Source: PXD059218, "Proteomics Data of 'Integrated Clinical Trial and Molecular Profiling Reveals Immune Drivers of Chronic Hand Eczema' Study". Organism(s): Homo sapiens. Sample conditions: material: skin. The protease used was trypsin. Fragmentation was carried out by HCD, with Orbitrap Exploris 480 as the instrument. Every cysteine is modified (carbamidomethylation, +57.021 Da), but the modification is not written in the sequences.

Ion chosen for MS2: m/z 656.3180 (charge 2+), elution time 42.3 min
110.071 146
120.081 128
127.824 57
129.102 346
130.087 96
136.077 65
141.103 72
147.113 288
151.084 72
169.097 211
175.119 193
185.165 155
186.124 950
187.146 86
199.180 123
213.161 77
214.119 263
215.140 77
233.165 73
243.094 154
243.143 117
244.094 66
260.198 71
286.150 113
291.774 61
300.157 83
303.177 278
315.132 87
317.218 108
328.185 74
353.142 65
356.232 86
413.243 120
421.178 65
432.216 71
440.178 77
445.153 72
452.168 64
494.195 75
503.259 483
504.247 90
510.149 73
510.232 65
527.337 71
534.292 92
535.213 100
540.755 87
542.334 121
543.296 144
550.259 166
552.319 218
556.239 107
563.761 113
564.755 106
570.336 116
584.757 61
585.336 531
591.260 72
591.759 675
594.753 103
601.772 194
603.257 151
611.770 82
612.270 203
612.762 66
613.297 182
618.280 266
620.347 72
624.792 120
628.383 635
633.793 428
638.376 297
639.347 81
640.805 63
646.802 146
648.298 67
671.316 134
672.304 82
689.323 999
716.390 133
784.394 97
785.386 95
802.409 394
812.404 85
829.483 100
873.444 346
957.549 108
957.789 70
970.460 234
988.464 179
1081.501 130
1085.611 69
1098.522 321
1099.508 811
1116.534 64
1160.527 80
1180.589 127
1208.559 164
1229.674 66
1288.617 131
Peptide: NVQD[Dehydrated]AIADAEQR [strong]
Modifications: dehydration on D4
Formula: C53H86N18O21
Precursor error: -0.0 ppm
Intensity explained: 34%
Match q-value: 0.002
Neutral mass: 1310.621 Da
Ions assigned: 175.119 is y1 +R, 303.177 is y2 +Q, 432.216 is y3 +E, 503.259 is y4 +A, 618.280 is y5 +D, 689.323 is y6 +A, 802.409 is y7 +I, 873.444 is y8 +A, 970.460 is y9 +D[Dehydrated], 1098.522 is y10 +Q, 214.119 is b2 +NV, 510.232 is b5 +QD[Dehydrated]A, 286.150 is y2-17, 671.316 is y6-18, 672.304 is y6-17, 784.394 is y7-18, 785.386 is y7-17, 1081.501 is y10-17, 540.755 is y10-18^2+, 421.178 is b4-18, 186.124 is a2, 300.157 is internal-IAD